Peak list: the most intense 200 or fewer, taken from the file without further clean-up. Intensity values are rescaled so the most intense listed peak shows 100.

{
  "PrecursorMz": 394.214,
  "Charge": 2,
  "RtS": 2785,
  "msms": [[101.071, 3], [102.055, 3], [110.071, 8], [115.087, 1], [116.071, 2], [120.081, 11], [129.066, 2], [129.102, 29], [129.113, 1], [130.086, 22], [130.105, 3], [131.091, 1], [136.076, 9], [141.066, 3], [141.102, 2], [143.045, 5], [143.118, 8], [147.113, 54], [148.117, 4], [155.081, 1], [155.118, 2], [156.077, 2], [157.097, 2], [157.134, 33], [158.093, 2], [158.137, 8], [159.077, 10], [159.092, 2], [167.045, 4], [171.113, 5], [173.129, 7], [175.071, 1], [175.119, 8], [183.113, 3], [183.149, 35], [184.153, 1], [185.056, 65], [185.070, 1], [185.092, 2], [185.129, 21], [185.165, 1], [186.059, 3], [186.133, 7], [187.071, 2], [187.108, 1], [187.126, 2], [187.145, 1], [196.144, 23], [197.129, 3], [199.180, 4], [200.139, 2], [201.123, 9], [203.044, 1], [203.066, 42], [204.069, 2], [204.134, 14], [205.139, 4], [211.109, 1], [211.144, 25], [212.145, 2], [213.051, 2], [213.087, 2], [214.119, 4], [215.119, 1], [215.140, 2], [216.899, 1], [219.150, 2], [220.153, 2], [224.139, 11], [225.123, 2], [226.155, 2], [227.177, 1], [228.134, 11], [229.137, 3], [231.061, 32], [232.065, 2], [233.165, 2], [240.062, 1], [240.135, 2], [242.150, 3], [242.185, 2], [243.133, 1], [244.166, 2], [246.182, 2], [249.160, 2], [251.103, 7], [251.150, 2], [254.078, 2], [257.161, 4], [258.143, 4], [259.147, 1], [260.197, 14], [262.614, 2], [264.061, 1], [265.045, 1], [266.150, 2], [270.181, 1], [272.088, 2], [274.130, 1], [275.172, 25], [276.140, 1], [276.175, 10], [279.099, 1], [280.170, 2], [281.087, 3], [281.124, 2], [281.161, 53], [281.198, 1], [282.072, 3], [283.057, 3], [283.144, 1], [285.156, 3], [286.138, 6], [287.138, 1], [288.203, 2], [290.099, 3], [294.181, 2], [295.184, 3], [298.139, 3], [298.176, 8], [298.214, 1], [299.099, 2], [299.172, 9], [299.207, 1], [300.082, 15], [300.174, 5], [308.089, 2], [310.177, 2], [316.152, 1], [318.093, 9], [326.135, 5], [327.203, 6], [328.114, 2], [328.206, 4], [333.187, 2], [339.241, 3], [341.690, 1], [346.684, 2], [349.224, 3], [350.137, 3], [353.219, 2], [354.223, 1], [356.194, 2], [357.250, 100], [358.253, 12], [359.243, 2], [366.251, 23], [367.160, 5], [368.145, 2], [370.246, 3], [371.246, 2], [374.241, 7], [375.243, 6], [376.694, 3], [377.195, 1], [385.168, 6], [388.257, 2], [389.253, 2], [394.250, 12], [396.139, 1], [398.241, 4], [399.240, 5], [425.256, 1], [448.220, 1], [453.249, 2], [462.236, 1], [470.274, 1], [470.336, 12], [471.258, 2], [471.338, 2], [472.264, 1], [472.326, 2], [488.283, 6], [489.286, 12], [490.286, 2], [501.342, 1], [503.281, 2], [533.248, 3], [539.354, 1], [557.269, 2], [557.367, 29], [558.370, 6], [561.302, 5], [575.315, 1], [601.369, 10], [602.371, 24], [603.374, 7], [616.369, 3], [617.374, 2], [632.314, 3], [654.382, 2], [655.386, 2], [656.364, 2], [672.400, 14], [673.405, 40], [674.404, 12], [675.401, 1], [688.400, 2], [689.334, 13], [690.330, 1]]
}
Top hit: DDSLPIK
How sure: 0.99
PTMs: none
Calculated mass: 786.4123 Da
Intensity explained: 32%
Source protein: CD2-associated protein (CD2AP, Q9Y5K6)
Location: 65-71
Protein's organism: Homo sapiens
Measured neutral mass: 786.413 Da
Marked peaks: y1-H2O (129.102); y1-NH3 (130.086); y1-H2O iso1 (130.105); y1-NH3 iso1 (131.091); y1 (147.113); y1 iso1 (148.117); a2 (203.066); a2 iso1 (204.069); b2-H2O (213.051); b2 (231.061); b2 iso1 (232.065); y2-H2O (242.185); y2 (260.197); y5-H2O^2+ (270.181); a3 (290.099); internal DSL-H2O (298.139); internal SLP (298.176); b3-H2O (300.082); internal DSL (316.152); b3 (318.093); y3-H2O (339.241); y3 (357.250); y3 iso1 (358.253); y4 (470.336); y4 iso1 (471.338); y5-H2O (539.354); y5 (557.367); y5 iso1 (558.370); y6-H2O (654.382); y6-H2O iso1 (655.386); y6 (672.400)

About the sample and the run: Species listed for the study: Homo sapiens and Mus musculus. Conditions of this sample: material: pancreatic islets. Digestion: trypsin. Fragmentation was carried out by HCD, with Q Exactive as the instrument.